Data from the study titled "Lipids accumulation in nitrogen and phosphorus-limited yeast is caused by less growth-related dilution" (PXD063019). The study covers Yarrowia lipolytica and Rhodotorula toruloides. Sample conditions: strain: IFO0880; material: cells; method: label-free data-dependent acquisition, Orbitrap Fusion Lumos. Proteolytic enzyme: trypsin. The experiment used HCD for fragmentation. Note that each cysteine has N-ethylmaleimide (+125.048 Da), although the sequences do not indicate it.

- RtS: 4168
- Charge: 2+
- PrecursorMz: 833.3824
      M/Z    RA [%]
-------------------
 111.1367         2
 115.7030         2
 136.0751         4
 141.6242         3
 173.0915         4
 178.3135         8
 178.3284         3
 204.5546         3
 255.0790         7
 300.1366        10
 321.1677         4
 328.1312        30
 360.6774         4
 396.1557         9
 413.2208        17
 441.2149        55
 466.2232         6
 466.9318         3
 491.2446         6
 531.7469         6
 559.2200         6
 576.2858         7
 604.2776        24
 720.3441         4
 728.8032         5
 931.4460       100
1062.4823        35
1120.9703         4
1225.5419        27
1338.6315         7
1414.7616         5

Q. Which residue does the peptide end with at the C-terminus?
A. K (lysine).

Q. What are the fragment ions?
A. 491.2446 [y4], 720.3441 [y6], 360.6774 [y6^2], 931.4460 [y8], 466.2232 [y8^2], 1062.4823 [y9], 531.7469 [y9^2], 1225.5419 [y10], 1338.6315 [y11], 328.1312 [b2], 441.2149 [b3], 604.2776 [b4], 300.1366 [a2], 413.2208 [a3], 576.2858 [a4], 136.0751 [imm(Y)]

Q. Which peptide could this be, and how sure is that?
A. CVIYMPNTQSQEK
Chance of being right: 0.99

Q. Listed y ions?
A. y4, y6, y8, y9, y10 and y11.

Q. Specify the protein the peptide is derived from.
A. Cysteine synthase 1 (Rt10032_c04g2061, A0A511KF59, Rhodotorula toruloides), residues 135 to 147; the same sequence is also encoded elsewhere (other genes: 3).

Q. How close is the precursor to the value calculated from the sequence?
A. The calculated m/z equals 833.3842; accordingly, the error equals -2.1 ppm.